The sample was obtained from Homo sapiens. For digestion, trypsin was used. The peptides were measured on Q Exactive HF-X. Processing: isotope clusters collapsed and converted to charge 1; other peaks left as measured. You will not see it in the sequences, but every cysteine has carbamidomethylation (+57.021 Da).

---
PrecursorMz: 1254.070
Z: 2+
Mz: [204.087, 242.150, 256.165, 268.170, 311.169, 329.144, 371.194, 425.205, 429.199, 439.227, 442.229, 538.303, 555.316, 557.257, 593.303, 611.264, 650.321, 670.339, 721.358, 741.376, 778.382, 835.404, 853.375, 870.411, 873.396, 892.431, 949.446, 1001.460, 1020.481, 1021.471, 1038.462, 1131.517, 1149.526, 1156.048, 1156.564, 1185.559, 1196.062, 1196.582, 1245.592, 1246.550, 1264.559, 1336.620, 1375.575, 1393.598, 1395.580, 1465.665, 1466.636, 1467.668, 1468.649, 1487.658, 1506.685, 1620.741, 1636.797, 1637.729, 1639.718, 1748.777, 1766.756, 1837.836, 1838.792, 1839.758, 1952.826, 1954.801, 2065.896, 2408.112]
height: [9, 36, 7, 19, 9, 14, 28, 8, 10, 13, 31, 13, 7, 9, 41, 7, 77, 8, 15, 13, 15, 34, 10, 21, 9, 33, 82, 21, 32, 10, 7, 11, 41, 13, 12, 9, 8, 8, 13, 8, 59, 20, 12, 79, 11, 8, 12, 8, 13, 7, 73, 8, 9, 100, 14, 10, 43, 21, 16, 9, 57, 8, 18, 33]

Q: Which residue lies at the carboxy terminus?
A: K (lysine).

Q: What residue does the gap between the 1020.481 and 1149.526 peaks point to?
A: Gap: 129.045 | Match: glutamate (E) | Residue mass: 129.043

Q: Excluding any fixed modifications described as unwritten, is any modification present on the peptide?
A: Yep: a SILAC label on K26.

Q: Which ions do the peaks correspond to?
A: [(311.169, "y2"), (439.227, "y4"), (593.303, "y6"), (650.321, "y7"), (721.358, "y8"), (778.382, "y9"), (835.404, "y10"), (892.431, "y11"), (949.446, "y12"), (1020.481, "y13"), (1149.526, "y14"), (1264.559, "y15"), (1393.598, "y16"), (1506.685, "y17"), (1637.729, "y18"), (1766.756, "y19"), (1952.826, "y21"), (2065.896, "y22"), (242.150, "b2"), (371.194, "b3"), (442.229, "b4"), (555.316, "b5"), (670.339, "b6"), (741.376, "b7"), (870.411, "b8"), (1001.460, "b9"), (1487.658, "b13"), (1131.517, "y14-18"), (1246.550, "y15-18"), (1375.575, "y16-18"), (1748.777, "y19-18"), (425.205, "b4-17"), (329.144, "internal QEA"), (429.199, "internal EALD")]

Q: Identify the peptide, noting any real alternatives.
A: LQEALDAEMLEDEAGGGGAGPGGACK[Label:2H(4)]
Probability: 99%

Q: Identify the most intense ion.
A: m/z 1637.729 is y18: the last 18 residues (MLEDEAGGGGAGPGGACK), charge 1+.

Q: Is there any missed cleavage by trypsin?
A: None present.